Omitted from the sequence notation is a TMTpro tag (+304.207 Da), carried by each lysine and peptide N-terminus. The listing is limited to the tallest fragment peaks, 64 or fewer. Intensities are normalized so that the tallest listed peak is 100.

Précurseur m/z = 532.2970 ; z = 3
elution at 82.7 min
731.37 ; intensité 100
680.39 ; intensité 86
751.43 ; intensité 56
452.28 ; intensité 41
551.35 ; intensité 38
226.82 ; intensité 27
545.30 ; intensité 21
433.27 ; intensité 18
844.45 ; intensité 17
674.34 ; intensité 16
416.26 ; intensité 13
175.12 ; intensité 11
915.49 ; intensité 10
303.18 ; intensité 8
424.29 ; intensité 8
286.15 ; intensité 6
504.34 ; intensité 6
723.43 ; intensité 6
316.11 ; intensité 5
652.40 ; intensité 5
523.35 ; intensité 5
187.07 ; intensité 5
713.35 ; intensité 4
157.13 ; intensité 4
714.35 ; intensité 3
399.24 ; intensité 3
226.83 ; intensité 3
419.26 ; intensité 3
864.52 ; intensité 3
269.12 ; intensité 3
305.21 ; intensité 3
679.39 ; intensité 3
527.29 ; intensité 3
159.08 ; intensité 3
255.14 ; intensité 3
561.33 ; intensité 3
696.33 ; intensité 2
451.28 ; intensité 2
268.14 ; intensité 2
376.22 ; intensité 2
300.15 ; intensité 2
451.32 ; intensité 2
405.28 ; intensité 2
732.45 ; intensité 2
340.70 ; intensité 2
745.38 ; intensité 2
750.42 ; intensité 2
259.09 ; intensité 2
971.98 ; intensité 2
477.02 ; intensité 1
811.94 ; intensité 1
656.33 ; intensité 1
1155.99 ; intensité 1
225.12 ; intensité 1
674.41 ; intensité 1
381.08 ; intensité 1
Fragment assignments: internal GE-CO = 159.08 | y1 = 175.12 | internal GE = 187.07 | internal EE = 259.09 | y2-NH3 = 286.15 | internal VEA = 300.15 | y2 = 303.18 | whole tag = 305.21 | internal GEE = 316.11 | y3-NH3 = 399.24 | y3 = 416.26 | a1 = 424.29 | b1 = 452.28 | a2 = 523.35 | y4-H2O = 527.29 | y4 = 545.30 | b2 = 551.35 | a3 = 652.40 | y5-H2O = 656.33 | y5 = 674.34 | b3 = 680.39 | y6-H2O = 713.35 | a4 = 723.43 | y6 = 731.37 | b4 = 751.43 | y7 = 844.45 | b5 = 864.52 | y8 = 915.49
ID: FVEALGEELQR
Assignment confidence: high
Other candidates: -
Molecular formula: C65[13C]7H116N16[15N]2O22
Theoretical neutral mass: 1593.8687 Da
Mass error: +0.3 ppm
Matched intensity: 82%
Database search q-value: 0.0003
Protein: Cytochrome c domain-containing protein (Bd1159, Q6MNS8)
Protein positions: 480-490
Species: Bdellovibrio bacteriovorus
Measured neutral mass: 1593.869 Da
Order not shown by the fragments: none

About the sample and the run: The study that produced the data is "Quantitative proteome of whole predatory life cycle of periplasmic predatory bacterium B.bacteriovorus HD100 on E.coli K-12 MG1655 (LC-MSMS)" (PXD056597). Origin (species): Bdellovibrio bacteriovorus HD100. The sample: strain: HD100 and K-12 MG1655; material: cell pellet; genotype: wild type; medium: Ca/HEPES buffer. Proteins were digested with trypsin. Tandem mass spectra were obtained on Orbitrap Fusion Lumos.